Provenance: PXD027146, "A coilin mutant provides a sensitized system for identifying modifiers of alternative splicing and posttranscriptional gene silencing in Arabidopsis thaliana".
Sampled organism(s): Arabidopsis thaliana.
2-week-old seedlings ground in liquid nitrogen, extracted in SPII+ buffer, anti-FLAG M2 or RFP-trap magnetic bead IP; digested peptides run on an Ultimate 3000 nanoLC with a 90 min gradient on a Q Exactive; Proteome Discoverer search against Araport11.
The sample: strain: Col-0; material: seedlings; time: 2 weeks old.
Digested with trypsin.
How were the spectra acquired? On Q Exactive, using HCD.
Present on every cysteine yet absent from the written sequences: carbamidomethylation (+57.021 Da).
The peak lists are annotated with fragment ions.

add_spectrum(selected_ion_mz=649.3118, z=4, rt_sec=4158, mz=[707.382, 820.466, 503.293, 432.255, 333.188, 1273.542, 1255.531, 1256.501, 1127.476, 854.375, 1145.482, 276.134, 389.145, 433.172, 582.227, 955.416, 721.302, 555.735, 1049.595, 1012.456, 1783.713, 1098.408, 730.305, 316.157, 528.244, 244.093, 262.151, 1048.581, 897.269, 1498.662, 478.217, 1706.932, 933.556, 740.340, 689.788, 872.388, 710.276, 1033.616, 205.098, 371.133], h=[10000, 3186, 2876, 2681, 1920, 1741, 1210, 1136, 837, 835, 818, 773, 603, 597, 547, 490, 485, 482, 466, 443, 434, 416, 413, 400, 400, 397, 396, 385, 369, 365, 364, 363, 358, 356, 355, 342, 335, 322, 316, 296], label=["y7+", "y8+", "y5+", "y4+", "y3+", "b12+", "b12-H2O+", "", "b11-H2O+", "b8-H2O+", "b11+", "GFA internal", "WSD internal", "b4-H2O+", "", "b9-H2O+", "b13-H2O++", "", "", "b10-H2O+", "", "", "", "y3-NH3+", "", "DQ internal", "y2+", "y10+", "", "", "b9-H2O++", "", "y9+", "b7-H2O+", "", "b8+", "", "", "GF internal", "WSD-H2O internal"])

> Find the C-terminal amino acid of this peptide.
The residue is arginine (R).

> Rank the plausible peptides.
EGYTIHGNTGDQWSDLLGFAVASR
How sure: almost certain

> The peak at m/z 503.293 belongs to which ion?
What appears at m/z 503.293 is y5+, namely the last 5 residues (AVASR), charge 1+.

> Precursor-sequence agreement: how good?
A theoretical m/z of 649.3122 puts the error at -0.6 ppm.